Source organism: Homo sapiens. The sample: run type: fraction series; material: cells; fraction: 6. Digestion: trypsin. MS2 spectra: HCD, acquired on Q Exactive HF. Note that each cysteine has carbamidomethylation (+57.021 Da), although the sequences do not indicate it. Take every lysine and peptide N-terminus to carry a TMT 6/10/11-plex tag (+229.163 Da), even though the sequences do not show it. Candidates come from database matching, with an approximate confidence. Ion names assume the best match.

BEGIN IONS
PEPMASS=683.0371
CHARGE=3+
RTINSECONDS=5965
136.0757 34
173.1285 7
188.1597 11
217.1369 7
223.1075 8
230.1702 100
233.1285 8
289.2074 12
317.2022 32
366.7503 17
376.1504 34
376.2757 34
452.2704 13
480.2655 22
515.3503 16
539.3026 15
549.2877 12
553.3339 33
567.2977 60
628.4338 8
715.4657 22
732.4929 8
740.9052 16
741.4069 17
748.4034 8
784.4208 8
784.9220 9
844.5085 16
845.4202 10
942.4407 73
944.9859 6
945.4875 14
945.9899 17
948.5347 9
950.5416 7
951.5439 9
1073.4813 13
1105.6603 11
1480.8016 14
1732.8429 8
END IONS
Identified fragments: 136.0757 Y immonium; 230.1702 whole tag; 289.2074 a1+; 317.2022 b1+; 366.7503 y4++; 376.1504 int(PYD); 376.2757 y1+; 452.2704 a2+; 480.2655 b2+; 515.3503 y2-NH3+; 539.3026 a3+; 549.2877 b3-H2O+; 553.3339 y7++; 567.2977 b3+; 628.4338 y3-NH3+; 715.4657 y4-NH3+; 732.4929 y4+; 740.9052 y10++; 741.4069 y10++ isotope; 784.4208 y11++; 784.9220 y11++ isotope; 844.5085 y5-NH3+; 942.4407 b6+; 1073.4813 b7+; 1105.6603 y7+; 1480.8016 y10+
Ranking:
  SYSPYDMLESIRK - 99%
Modified residues: only the fixed ones
Elemental formula: C86[13C]8H149N19[15N]2O27S
Error: +1.6 ppm
Share of listed intensity explained: 83%
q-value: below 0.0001